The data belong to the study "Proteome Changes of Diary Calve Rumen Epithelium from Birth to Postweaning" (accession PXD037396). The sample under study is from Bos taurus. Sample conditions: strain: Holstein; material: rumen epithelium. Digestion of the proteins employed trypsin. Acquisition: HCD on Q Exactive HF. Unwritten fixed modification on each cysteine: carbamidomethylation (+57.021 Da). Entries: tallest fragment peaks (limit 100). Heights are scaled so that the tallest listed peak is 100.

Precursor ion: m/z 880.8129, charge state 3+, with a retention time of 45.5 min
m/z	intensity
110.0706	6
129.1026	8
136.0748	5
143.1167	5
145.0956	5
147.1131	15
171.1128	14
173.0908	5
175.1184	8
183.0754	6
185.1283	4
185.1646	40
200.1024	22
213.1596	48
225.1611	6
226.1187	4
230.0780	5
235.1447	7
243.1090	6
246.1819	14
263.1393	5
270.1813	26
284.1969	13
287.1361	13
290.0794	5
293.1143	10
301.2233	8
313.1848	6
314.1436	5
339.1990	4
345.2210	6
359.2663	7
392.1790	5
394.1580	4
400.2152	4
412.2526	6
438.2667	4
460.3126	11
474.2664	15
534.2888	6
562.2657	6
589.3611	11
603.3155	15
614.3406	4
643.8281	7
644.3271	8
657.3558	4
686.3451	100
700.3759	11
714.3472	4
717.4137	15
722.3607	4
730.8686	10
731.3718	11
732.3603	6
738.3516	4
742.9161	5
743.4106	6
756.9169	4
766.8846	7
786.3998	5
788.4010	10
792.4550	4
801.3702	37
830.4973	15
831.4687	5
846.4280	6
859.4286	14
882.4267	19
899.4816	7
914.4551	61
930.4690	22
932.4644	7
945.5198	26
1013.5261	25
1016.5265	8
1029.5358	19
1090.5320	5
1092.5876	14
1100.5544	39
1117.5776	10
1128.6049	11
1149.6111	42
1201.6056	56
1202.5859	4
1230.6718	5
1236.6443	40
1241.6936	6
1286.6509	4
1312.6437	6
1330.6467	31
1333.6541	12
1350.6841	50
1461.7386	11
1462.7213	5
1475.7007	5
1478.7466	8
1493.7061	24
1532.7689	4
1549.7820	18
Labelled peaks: {"y1 +K": 147.11, "y2 +V": 246.18, "y5 +PEM": 603.32, "y6 +Q": 731.37, "y7 +G": 788.40, "y8 +A": 859.43, "y9 +A": 930.47, "y10 +V": 1029.54, "y11 +V": 1128.60, "y12 +L": 1241.69, "b2 +TA": 173.09, "b3 +N": 287.14, "b4 +L": 400.22, "b6 +KE": 657.36, "b7 +E": 786.40, "b8 +I": 899.48, "b12": 1286.65, "b12++": 643.83, "b13++ +I": 700.38, "b14++ +L": 756.92, "y1-H2O": 129.10, "y6-NH3": 714.35, "a2": 145.10, "b12++ iso1": 644.33}
Top hit: TANLKEEISKGDILVVAAGQPEMVK (prob. 0.99)
Mods: none | Mass error: -1.3 ppm | Backbone bonds with an ion: 17 of 24 | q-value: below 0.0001 | Protein: C-1-tetrahydrofolate synthase, cytoplasmic (MTHFD1, A4FUD0) | Residues: 199-223 | Organism: Bos taurus | Order not fixed by the main ion series: T1-A2, K5-E6, S9-D12, P21-M23